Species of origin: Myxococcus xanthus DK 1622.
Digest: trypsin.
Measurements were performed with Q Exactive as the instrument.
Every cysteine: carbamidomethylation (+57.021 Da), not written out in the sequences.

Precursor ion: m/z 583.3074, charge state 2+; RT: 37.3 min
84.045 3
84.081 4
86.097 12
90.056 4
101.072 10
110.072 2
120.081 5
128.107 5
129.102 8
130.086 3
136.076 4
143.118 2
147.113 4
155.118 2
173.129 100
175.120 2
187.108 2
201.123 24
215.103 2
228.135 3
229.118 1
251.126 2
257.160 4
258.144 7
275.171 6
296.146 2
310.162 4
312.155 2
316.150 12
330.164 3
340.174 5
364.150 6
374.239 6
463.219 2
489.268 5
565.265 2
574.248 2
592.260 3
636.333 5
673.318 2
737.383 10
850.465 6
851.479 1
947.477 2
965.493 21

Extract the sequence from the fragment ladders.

In neutral form, the 2+ precursor at m/z 583.3074 has a mass of 1164.600 Da.

y-ion ladder, read starting at the C-terminus, from H2O plus a proton (19.018):
y1 147.113: +128.095 = K
y2 275.171: +128.058 = Q
y3 374.239: +99.068 = V
y4 489.268: +115.029 = D
y5 636.333: +147.065 = F
y6 737.383: +101.050 = T
y7 850.465: +113.082 = L/I
y8 965.493: +115.028 = D
Gap from the last y ion to MH+: 200.11 = possibly L/I + S, or T + V

b fragments, read from the N-terminus, starting with one proton (1.007):
b2 201.123: +200.116 = possibly L/I + S, or T + V
b3 316.150: +115.027 = D

These singly charged ions give only part of the sequence: <gap 200.116>DLTFDVQK. L stands for leucine or isoleucine, which have the same mass.

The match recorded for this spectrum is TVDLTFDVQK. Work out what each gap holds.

TV weighs 200.116, for the gap of 200.116.
Total: 1164.603 Da calculated, 1164.600 Da from the precursor.

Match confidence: firm
Assigned peaks: y1 (147.113); y2 (275.171); y3 (374.239); y4 (489.268); y5 (636.333); y6 (737.383); y7 (850.465); y8 (965.493); b2 (201.123); b3 (316.150); y1-H2O (129.102); y1-NH3 (130.086); y2-H2O (257.160); y2-NH3 (258.144); y5-NH3(2+) (310.162); y8-H2O (947.477); a2 (173.129); int(VD-CO) (187.108); int(VD) (215.103); int(VQ) (228.135); int(DL) (229.118); int(DLT-H2O) (312.155); int(DLT) (330.164); int(TFD) (364.150); int(TFDV) (463.219); immonium Q-NH3 (84.045); immonium K-NH3 (84.081); immonium L/I (86.097); immonium Q (101.072); immonium F (120.081)